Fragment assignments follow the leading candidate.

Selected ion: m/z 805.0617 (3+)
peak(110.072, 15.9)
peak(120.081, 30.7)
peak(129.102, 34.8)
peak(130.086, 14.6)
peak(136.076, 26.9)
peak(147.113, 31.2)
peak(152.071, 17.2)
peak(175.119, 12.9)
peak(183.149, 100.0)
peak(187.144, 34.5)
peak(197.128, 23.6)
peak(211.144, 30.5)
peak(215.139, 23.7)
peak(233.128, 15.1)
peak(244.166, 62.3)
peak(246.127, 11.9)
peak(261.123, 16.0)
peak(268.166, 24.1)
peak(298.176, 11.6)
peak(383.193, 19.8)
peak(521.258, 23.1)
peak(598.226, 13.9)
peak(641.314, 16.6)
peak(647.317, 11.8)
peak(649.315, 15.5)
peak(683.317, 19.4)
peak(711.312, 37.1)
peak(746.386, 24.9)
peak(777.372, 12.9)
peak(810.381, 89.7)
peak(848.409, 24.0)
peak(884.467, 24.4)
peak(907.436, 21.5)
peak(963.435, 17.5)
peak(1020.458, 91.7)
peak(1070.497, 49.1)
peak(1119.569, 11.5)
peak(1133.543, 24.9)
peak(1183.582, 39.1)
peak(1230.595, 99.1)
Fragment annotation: {"110.072": "imm. H", "129.102": "y1-H2O", "130.086": "y1-NH3", "136.076": "imm. Y", "147.113": "y1", "183.149": "internal LP-CO", "197.128": "internal VP", "211.144": "internal LP", "233.128": "internal PY-CO", "261.123": "internal PY", "268.166": "internal PIG", "383.193": "internal PIGD", "521.258": "y5", "598.226": "b5", "647.317": "b6-CH4SO", "649.315": "y6", "683.317": "a6", "711.312": "b6", "746.386": "b7-CH4SO", "777.372": "y7", "810.381": "b7", "848.409": "y8", "907.436": "b8", "963.435": "y9", "1020.458": "y10", "1070.497": "b9", "1133.543": "y11", "1183.582": "b10", "1230.595": "y12"}
Candidate: DTM(+15.99)PHLVPYLPIGDAQQSSAEK, 99%
Chemical formula: C105H165N27O36S
Calculated monoisotopic mass: 2412.1631 Da
Cleavages seen: 14 of 21
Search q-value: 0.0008
Measured neutral mass: 2412.163 Da
Order not fixed by the main ion series: D1-H5, S18-E21

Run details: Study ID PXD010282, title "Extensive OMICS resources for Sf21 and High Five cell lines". The study covers Spodoptera frugiperda and Trichoplusia ni. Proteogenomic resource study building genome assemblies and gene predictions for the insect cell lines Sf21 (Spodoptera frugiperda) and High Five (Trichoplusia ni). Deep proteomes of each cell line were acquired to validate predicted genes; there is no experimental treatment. Sample details: strain: Sf21; material: cells; extract: tryptic peptides, high pH reversed-phase prefractionated; method: MaxQuant Andromeda peak list, HCD FTMS. The digestion used trypsin. The peak lists were processed by MaxQuant, which moves fragments of known charge to their 1+ m/z.